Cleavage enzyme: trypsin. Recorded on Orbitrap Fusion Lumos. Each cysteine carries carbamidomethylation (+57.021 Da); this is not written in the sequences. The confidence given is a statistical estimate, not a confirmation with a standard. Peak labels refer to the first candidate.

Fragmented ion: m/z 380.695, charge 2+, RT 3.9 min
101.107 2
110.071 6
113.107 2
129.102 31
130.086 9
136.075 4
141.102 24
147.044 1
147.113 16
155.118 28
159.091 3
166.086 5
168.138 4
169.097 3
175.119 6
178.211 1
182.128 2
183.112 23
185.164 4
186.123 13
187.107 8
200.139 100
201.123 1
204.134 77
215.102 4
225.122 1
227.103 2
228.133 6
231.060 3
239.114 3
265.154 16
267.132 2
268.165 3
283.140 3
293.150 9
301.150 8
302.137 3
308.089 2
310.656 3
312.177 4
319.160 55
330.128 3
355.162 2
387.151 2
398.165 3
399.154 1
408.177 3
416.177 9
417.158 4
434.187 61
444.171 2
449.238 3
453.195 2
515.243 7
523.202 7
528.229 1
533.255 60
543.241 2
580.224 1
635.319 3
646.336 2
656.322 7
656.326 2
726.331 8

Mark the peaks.
147.113 y(1) +K, 204.134 y(2) +G, 319.160 y(3) +D, 434.187 y(4) +D, 533.255 y(5) +V, 267.132 y(5) 2+, 646.336 y(6) +I, 228.133 b(2) +NI, 129.102 y(1)-H2O, 130.086 y(1)-NH3, 186.123 y(2)-H2O, 187.107 y(2)-NH3, 301.150 y(3)-H2O, 302.137 y(3)-NH3, 416.177 y(4)-H2O, 417.158 y(4)-NH3, 515.243 y(5)-H2O, 200.139 a(2), 215.102 internal-VD, 231.060 internal-DD, 330.128 internal-VDD, 387.151 internal-VDDG, 101.107 imm K

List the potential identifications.
NIVDDGK
Conf.: 99%

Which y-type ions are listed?
y1, y2, y3, y4, y5 and y6.